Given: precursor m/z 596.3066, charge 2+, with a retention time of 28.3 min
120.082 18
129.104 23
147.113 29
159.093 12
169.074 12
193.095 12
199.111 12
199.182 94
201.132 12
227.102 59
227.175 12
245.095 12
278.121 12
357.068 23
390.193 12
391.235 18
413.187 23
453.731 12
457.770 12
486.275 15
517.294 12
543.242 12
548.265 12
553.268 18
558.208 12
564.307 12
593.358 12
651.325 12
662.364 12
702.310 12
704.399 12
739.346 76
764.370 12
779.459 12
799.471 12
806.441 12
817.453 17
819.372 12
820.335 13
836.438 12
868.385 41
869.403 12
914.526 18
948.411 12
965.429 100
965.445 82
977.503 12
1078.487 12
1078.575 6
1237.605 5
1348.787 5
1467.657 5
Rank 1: LLPEWYNEK
Est. probability: 99%
Alternatives: none found
Modified residues: none
Formula: C57H82N12O16
Cleavages seen: 6 of 8
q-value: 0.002
From protein: monodehydroascorbate reductase (NADH) (LOC101489296, U5NIQ0)
Measured neutral mass: 1190.599 Da
Annotation:
y1: 147.113
immonium W: 159.093
a2: 199.182
b2: 227.175
y3: 390.193
y4: 553.268
y5: 739.346
y6: 868.385
y7-17: 948.411
y7: 965.429

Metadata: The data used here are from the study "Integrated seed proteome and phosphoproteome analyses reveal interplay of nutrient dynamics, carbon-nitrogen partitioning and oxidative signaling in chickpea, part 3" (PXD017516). The biological material was derived from Cicer arietinum. Proteins were digested with trypsin. Measurements were performed with TripleTOF 6600 as the instrument.